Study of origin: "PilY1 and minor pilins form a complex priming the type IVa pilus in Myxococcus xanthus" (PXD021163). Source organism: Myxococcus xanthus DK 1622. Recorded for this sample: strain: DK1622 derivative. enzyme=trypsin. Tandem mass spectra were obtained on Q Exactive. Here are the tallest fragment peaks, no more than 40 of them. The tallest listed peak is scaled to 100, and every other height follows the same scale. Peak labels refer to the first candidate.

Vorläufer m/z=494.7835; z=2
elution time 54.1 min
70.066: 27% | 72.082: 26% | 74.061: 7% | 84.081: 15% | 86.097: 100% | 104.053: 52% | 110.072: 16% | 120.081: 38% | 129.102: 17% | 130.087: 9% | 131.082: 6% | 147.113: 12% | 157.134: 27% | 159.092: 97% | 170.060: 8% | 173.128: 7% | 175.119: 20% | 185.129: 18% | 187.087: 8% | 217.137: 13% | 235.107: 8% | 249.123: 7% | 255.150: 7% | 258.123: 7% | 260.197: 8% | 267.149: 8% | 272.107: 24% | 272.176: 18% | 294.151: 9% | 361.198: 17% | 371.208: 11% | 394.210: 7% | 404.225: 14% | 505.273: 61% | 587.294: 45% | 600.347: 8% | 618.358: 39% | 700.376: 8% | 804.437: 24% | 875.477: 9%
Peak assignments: 74.061 = T immonium; 86.097 = L/I immonium; 157.134 = a2; 159.092 = W immonium; 175.119 = y1; 185.129 = b2; 258.123 = int(AW); 371.208 = b3; 394.210 = y7-17^2; 404.225 = y4; 505.273 = y5; 600.347 = y6-18; 618.358 = y6; 804.437 = y7; 875.477 = y8
Proposed peptides:
  LAWLTASAR - very strong
PTMs: none
Chemical formula: C45H73N13O12
Precursor mass error: +2.3 ppm
Share of listed intensity explained: 52%
Bonds covered: 6 of 8
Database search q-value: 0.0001
Source protein: 4-alpha-glucanotransferase (malQ, Q1CYD7)
Protein positions: 507-515
Protein's organism: Myxococcus xanthus
Neutral mass: 987.552 Da
Residues whose order the peaks leave open: A6-A8